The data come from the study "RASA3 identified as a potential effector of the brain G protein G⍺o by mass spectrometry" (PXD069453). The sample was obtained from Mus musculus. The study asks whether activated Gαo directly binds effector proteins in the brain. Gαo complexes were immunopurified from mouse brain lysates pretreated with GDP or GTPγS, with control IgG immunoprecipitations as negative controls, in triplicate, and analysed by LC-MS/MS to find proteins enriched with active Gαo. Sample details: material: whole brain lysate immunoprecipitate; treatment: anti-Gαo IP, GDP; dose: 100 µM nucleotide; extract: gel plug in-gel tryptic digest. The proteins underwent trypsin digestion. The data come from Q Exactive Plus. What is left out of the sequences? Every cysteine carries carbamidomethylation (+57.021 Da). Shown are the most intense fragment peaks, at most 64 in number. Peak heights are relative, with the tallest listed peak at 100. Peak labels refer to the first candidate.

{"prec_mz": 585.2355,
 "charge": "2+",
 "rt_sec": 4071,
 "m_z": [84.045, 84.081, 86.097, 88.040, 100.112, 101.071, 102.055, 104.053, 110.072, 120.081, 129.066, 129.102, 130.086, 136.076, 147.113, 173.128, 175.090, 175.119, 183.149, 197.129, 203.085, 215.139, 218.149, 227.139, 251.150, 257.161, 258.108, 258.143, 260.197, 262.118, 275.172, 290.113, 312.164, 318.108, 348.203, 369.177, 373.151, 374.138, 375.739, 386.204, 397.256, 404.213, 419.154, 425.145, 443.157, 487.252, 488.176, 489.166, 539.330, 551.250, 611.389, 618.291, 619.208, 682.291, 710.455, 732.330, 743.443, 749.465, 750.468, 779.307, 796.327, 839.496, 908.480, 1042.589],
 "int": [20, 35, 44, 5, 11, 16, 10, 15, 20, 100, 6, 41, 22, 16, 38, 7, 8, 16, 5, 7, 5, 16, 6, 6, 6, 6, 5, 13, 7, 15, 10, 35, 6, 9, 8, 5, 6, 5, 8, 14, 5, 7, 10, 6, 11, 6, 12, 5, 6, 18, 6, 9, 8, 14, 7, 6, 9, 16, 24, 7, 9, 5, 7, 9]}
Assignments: 84.045 a1+, 84.081 immonium K-NH3, 88.040 immonium D, 101.071 immonium Q, 102.055 immonium E, 104.053 immonium M, 120.081 immonium F, 129.102 y1-H2O+, 130.086 y1-NH3+, 147.113 y1+, 257.161 y2-H2O+, 258.143 y2-NH3+, 275.172 y2+, 374.138 b3+, 386.204 y3-H2O+, 404.213 y3+, 487.252 y4-CH4SO+, 488.176 b4+, 551.250 y4+, 618.291 y5-CH4SO+, 619.208 b5+, 682.291 y5+, 732.330 y6-CH4SO+, 779.307 y6-NH3+, 796.327 y6+
Ranked matches:
1) (-17.03)-QDFNMM(+15.99)EQK	confident
Molecular formula: C48H72N12O18S2
Calculated monoisotopic mass: 1168.4529 Da
Mass error: +3.0 ppm
Matched intensity: 52%
Backbone bonds with an ion: 6 of 8
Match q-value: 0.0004
Species: Mus musculus
Observed mass: 1168.456 Da